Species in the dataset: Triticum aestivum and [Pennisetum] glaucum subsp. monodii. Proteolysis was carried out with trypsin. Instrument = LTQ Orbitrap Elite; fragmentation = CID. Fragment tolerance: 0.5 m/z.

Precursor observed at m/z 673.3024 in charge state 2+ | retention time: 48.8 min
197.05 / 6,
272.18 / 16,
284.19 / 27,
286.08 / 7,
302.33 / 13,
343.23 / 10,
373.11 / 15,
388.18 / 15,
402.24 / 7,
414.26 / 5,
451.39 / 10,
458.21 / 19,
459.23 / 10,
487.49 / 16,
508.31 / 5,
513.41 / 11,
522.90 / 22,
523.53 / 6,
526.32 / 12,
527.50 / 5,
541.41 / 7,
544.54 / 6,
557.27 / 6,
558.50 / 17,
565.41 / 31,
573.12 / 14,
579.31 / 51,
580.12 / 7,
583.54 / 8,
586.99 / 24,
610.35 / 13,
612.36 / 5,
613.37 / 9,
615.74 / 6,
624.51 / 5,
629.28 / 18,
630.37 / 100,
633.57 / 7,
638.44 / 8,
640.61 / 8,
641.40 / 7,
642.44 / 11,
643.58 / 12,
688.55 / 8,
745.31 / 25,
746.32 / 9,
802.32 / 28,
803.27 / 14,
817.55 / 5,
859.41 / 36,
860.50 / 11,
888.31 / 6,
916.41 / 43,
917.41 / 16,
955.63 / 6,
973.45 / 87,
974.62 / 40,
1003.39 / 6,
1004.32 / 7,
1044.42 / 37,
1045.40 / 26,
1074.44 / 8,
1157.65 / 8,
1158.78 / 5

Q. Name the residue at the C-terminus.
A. Arginine (R)

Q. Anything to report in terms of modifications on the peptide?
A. No, nothing to report.

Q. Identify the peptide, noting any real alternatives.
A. {"STIAGGGGGDDDAPR": "confident"}

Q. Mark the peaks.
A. 973.45 y11, 579.31 y13 2+, 916.41 y10, 974.62 y11 M+1, 1044.42 y12, 859.41 y9, 802.32 y8, 284.19 b3-H2O, 1045.40 y12 M+1, 745.31 y7, 522.90 y12 2+, 458.21 y4, 272.18 y2, 917.41 y10 M+1, 373.11 b4 or y7 2+, 573.12 y5, 803.27 y8 M+1, 526.32 b7-H2O, 860.50 y9 M+1, 343.23 y3, 746.32 y7 M+1, 1157.65 y13, 1074.44 b13, 402.24 a5, 888.31 b11, 1003.39 b12, 527.50 b7-H2O M+1, 1158.78 y13 M+1

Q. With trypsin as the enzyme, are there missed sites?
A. It has none.

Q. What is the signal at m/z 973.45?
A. Peak m/z 973.45 -> y11: the last 11 residues (GGGGGDDDAPR), charge 1+.

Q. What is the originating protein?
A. RNA-binding protein 8A (LOC123180367, W5AKQ3, Triticum aestivum), residues 41 to 55 (other genes whose proteins hold it: 1).

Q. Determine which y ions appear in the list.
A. y2, y3, y4, y5, y7, y8, y9, y10, y11, y12 and y13.